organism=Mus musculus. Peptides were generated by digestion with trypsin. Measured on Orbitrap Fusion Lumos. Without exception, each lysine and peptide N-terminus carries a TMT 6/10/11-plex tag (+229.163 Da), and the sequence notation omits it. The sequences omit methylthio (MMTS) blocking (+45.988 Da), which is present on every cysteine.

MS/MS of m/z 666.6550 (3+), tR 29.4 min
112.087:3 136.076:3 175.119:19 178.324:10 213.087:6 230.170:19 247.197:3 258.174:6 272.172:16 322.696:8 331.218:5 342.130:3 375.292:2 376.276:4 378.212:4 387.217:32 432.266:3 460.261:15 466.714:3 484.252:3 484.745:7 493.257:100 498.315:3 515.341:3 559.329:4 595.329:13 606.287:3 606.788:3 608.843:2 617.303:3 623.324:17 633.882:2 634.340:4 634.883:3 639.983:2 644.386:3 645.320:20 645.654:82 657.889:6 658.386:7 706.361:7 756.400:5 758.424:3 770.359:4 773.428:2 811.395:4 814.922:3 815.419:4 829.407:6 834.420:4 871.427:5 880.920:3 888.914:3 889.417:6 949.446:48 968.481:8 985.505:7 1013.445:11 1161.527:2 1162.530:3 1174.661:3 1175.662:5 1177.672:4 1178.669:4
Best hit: TEYM[+15.9949]QDPDEEALRR
Match probability: 0.99
Runners-up: n/a
Modifications: oxidation on M4; Molecular formula: C80[13C]4H133N22[15N]O31S; Calculated monoisotopic mass: 1996.9363 Da; Precursor mass error: +3.4 ppm; Bonds covered: 9 of 13; Protein: LIM domain-binding protein 3 (Ldb3, Q9JKS4); Taxon: Mus musculus; Neutral mass: 1996.943 Da; Order taken from the database: Q5-D6, P7-D8, A11-R13
Peak annotations: 112.087 immonium R-NH3, 136.076 immonium Y, 175.119 y1, 213.087 internal-DP, 230.170 cleaved tag, 258.174 y4^2, 322.696 y5^2, 331.218 b1, 342.130 internal-PDE, 378.212 y6-H2O^2, 387.217 y6^2, 432.266 a2, 460.261 b2, 484.252 y8-H2O^2, 484.745 y8-NH3^2, 493.257 y8^2, 498.315 y4-NH3, 515.341 y4, 595.329 a3, 606.287 y10-NH3^2, 606.788 y10-NH3^2 isotope, 623.324 b3, 644.386 y5, 645.320 prec-CH4SO^3, 706.361 b4-CH4SO, 756.400 y6-NH3, 770.359 b4, 773.428 y6, 834.420 b5-CH4SO, 871.427 y7-NH3, 949.446 b6-CH4SO, 968.481 y8-NH3, 985.505 y8, 1013.445 b6, 1161.527 b8-CH4SO, 1162.530 b8-CH4SO isotope